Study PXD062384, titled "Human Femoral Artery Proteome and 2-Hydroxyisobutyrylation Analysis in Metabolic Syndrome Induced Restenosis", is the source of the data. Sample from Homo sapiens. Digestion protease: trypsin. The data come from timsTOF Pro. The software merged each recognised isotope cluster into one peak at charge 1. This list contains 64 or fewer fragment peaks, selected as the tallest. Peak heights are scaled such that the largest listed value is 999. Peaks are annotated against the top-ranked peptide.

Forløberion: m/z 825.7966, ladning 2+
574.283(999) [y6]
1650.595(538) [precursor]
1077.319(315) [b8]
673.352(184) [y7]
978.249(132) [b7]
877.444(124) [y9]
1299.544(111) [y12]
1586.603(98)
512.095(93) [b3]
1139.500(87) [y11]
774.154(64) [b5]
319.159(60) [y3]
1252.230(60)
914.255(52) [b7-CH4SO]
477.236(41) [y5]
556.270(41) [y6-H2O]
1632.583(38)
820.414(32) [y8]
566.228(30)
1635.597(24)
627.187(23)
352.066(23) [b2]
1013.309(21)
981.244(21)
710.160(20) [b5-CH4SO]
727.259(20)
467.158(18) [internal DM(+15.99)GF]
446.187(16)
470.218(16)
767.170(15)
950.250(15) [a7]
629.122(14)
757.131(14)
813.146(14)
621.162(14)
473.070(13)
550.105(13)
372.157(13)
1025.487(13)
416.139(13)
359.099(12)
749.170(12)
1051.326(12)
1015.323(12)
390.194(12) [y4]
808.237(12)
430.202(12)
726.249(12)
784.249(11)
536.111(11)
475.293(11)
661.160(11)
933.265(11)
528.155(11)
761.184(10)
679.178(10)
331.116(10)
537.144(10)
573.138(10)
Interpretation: C(+119.00)EC(+57.02)DM(+15.99)GFVPSADGK
P(correct): 0.85
Other candidates: nothing close
Molecular formula: C64H99N17O26S4
Precursor error: -2.6 ppm
Explained intensity: 81%